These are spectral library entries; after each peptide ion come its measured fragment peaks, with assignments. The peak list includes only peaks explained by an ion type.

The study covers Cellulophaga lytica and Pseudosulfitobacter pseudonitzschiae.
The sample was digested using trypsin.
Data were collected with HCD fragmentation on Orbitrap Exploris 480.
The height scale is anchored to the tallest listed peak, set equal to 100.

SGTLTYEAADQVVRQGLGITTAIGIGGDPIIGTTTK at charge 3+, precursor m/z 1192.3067
246.11:11 <b3>
349.21:12 <y3>
442.23:12 <b5-H2O>
460.24:10 <b5>
507.28:49 <y5>
620.36:35 <y6>
752.34:9 <b7>
830.50:87 <y8>
838.92:20 <b16++>
895.46:11 <b17++>
915.46:15 <b18-NH3++>
923.97:29 <b18++>
924.47:41 <b18++ isotope>
945.53:14 <y9>
980.51:14 <b19++>
1002.55:51 <y10>
1022.53:13 <b20-NH3++>
1059.57:98 <y11>
1108.58:26 <b22-NH3++>
1172.65:29 <y12>
1229.68:100 <y13>
1335.64:10 <b13>
1342.76:32 <y14>
1514.83:10 <y16>
ID confidence: secure

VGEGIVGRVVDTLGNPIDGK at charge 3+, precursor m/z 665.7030
102.06:21 <immonium E>
129.10:26 <a2>
157.10:46 <b2>
187.07:15 <int GE>
204.13:36 <y2>
244.09:15 <int GEG>
286.14:16 <b3>
319.16:33 <y3>
326.17:17 <int PID>
343.16:14 <b4>
357.18:11 <int GEGI>
428.25:30 <a5>
456.24:15 <b5>
529.30:63 <y5>
643.34:12 <y6>
700.36:62 <y7>
720.89:46 <y14++>
768.44:9 <b8>
770.43:95 <y15++>
813.45:11 <y8>
826.97:17 <y16++>
855.48:65 <y17++>
867.52:11 <b9>
914.50:24 <y9>
920.00:39 <y18++>
939.52:12 <y19-H2O++>
940.00:14 <y19-NH3++>
948.51:100 <y19++>
1029.53:19 <y10>
1081.60:9 <b11>
ID confidence: secure